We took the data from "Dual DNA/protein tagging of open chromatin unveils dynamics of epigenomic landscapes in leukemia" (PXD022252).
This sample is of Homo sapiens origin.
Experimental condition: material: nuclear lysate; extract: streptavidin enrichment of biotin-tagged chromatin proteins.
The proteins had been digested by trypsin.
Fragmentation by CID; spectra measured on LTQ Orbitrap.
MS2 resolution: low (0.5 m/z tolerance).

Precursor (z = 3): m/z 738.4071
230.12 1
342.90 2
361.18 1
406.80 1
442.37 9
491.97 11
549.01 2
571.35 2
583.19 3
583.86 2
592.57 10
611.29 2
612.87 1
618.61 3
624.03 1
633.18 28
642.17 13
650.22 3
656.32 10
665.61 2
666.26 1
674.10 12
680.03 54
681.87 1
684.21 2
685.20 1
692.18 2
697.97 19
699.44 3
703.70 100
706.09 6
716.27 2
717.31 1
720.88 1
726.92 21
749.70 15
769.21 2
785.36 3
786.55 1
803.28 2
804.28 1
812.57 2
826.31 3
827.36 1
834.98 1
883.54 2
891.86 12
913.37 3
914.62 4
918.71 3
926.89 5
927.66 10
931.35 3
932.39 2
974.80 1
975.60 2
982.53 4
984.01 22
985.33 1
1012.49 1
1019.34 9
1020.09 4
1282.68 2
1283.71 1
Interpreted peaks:
- 442.37: b7++
- 491.97: b8++
- 592.57: b10++
- 633.18: b11-H2O++
- 642.17: b11++
- 680.03: b19+++
- 699.44: y8-NH3+
- 703.70: b20+++
- 706.09: b12++
- 716.27: y8+
- 749.70: b13++
- 785.36: y9-H2O+
- 786.55: y9-H2O+ 13C
- 803.28: y9+
- 804.28: y9+ 13C
- 883.54: b7+
- 891.86: b16++
- 926.89: b17++
- 931.35: y10+
- 932.39: y10+ 13C
- 982.53: b8+
- 984.01: b18++
- 1019.34: b19++
Best candidate: (+229.16)-AQAALQAVNSVQSGNLALAAS (probable, 90%)
PTMs: a TMT 6/10/11-plex tag on the N-terminus
Chemical formula: C91[13C]4H162N27[15N]O32
Mass error: -0.9 ppm
Bond coverage: 11 of 20
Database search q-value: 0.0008
Protein: Polypyrimidine tract-binding protein 1 (PTBP1, P26599)
Position in protein: 147-167
Protein's organism: Homo sapiens
Precursor neutral mass: 2212.199 Da
Peptide ends: one end was not made by the enzyme
Order not shown by the fragments: A1-A7, N9-S10, G14-L16